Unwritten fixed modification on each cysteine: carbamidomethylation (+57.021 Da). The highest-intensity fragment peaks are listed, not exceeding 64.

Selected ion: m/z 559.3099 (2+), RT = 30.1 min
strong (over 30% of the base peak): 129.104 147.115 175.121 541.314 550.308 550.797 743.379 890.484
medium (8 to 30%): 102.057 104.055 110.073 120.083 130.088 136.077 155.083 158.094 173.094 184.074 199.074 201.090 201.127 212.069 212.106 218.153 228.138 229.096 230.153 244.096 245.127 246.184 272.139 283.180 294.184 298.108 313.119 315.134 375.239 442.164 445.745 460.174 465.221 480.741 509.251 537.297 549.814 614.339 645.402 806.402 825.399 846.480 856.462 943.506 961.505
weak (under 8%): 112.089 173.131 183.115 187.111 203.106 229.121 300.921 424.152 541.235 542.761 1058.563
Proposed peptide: RDQTLEISR
Conf.: 99%
Monoisotopic mass: 1116.5887 Da
Error: +14.8 ppm
Share of listed intensity explained: 35%
Cleavages seen: 6 of 8
Assignments: 550.797: p-NH3++; 175.121: y1+; 743.379: b6+; 550.308: p-H2O++; 375.239: y3+; 272.139: b2+; 961.505: y8+; 245.127: y2-NH3+; 943.506: b8+; 102.057: imm E; 158.094: y1-NH3+; 846.480: y7+; 856.462: b7+; 614.339: b5+; 112.089: imm R-NH3

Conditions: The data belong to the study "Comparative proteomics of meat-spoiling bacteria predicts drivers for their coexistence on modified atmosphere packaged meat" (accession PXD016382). Conditions of this sample: material: bacterial cells; medium: meat simulation medium; time: exponential growth phase. Cleavage enzyme: trypsin. Setup: Q Exactive HF-X, HCD.